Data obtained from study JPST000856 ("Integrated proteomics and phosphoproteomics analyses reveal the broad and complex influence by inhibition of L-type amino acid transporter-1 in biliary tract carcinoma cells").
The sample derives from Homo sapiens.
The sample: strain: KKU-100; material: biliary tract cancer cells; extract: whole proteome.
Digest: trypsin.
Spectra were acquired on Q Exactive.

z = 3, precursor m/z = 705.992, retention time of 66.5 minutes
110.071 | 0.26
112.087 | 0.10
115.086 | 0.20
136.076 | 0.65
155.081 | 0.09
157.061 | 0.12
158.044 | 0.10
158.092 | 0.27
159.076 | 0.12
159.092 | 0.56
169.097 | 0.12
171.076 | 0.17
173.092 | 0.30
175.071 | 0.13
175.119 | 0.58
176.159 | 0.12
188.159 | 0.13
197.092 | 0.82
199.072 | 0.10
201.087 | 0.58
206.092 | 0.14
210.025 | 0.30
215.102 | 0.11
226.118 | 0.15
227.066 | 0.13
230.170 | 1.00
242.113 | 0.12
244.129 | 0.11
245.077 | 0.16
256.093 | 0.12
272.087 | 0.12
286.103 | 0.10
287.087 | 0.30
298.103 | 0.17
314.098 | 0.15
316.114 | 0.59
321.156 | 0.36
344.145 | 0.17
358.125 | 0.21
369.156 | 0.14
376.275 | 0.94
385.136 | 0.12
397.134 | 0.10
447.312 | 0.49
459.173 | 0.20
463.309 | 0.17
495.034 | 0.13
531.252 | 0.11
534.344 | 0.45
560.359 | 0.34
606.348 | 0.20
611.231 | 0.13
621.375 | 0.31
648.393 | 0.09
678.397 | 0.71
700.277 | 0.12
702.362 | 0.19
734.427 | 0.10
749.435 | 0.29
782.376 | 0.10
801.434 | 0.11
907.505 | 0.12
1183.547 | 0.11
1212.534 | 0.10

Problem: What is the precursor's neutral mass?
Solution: By the relation M = (m/z − 1.00728) × 3, M is 2114.954 Da.

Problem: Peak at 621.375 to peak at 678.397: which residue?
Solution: The difference is 57.022, which corresponds to glycine (G), residue mass 57.021.

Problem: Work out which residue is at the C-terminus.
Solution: Lysine [K].

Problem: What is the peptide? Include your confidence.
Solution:
1) (+42.01)-TAEDSTAAMSSDSAAGSSAK(+229.16) - near certain, 99%

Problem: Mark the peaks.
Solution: 197.092 b2-H2O, 215.102 b2, 226.118 internal TAA-H2O, 230.170 whole tag, 244.129 internal TAA, 298.103 internal AED-H2O, 316.114 internal AED, 344.145 b3, 376.275 y1, 447.312 y2, 459.173 b4, 534.344 y3, 621.375 y4, 678.397 y5, 700.277 b7-H2O, 749.435 y6, 907.505 y8